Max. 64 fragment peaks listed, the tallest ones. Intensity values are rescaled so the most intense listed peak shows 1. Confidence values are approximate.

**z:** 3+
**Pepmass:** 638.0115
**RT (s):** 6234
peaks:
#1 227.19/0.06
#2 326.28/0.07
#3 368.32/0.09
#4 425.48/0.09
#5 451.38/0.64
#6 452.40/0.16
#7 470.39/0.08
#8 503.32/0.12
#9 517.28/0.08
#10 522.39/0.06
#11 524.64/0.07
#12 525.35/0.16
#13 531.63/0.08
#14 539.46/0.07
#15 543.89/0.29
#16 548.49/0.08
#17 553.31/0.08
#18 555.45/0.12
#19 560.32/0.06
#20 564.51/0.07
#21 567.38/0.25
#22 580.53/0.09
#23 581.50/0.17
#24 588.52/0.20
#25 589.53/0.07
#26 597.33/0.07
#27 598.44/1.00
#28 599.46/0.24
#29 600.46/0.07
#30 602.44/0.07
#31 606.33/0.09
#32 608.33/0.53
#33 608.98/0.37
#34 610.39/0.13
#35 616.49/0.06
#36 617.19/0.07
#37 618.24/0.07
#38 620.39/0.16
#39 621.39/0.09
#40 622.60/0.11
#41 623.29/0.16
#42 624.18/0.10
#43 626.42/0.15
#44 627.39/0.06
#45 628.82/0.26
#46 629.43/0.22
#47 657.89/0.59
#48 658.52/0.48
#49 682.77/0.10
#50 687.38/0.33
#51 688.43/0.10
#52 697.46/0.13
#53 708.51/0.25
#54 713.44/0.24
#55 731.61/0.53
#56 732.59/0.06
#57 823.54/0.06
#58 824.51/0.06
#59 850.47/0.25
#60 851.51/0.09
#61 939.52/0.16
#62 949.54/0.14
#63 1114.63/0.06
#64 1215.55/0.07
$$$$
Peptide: [TMTpro]-TFC[Carbamidomethyl]PEFEVFK[TMTpro] [confident]
Elemental formula: C78[13C]14H136N14[15N]4O23S
Backbone bonds with an ion: 7 of 9
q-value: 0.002
Source protein: Oxidation resistance protein 1 (Oxr1, Q4V8B0)
Residues: 764-773
Taxon: Rattus norvegicus
Termini: one end was not made by the enzyme
Residues whose order the peaks leave open: T1-F2, P4-E5
Annotated peaks: 451.38: y1, 452.40: y1 iso1, 470.39: b5++, 525.35: a2, 543.89: b6++, 553.31: b2, 580.53: y2-H2O, 581.50: y2-NH3, 598.44: y2, 599.46: y2 iso1, 608.33: b7++, 657.89: b8++, 697.46: y3, 713.44: b3, 731.61: b9++, 939.52: b5, 1215.55: b7

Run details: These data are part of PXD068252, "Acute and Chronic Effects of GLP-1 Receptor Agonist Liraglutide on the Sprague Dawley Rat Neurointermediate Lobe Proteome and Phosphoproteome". organism=Rattus norvegicus. The proteins had been digested by trypsin. Run on Orbitrap Fusion Lumos, fragmented with CID. MS2 resolution: low (0.5 m/z tolerance).